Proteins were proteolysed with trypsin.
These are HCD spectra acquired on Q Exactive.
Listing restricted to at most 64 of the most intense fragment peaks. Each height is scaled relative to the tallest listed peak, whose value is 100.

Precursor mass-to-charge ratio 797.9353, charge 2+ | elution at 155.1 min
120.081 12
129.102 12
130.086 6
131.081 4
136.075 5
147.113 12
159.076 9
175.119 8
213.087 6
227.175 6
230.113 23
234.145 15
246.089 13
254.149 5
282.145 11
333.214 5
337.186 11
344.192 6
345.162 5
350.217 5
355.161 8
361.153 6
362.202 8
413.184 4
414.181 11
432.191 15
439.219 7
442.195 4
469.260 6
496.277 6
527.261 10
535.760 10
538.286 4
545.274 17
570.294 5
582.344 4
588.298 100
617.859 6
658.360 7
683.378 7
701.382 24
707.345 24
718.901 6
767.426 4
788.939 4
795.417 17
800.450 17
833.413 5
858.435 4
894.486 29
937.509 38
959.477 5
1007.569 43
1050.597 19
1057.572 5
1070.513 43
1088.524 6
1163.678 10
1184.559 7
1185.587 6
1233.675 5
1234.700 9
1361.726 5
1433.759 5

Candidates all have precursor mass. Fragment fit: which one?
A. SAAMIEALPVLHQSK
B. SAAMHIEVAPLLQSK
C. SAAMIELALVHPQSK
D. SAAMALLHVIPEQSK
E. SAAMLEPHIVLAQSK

Option D.

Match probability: 0.99
Explained peaks:
m/z 147.113: y1
m/z 234.145: y2
m/z 362.202: y3
m/z 588.298: y5
m/z 701.382: y6
m/z 800.450: y7
m/z 937.509: y8
m/z 469.260: y8 2+
m/z 1050.597: y9
m/z 1163.678: y10
m/z 582.344: y10 2+
m/z 617.859: y11 2+
m/z 683.378: y12 2+
m/z 718.901: y13 2+
m/z 159.076: b2
m/z 230.113: b3
m/z 361.153: b4
m/z 432.191: b5
m/z 545.274: b6
m/z 658.360: b7
m/z 795.417: b8
m/z 894.486: b9
m/z 1007.569: b10
m/z 1233.675: b12
m/z 1361.726: b13
m/z 129.102: y1-H2O
m/z 130.086: y1-NH3
m/z 344.192: y3-H2O
m/z 414.181: b5-H2O
m/z 527.261: b6-H2O
m/z 131.081: a2
m/z 767.426: a8
m/z 227.175: LL internal
m/z 350.217: LHV internal
m/z 355.161: PEQ internal
m/z 442.195: PEQS internal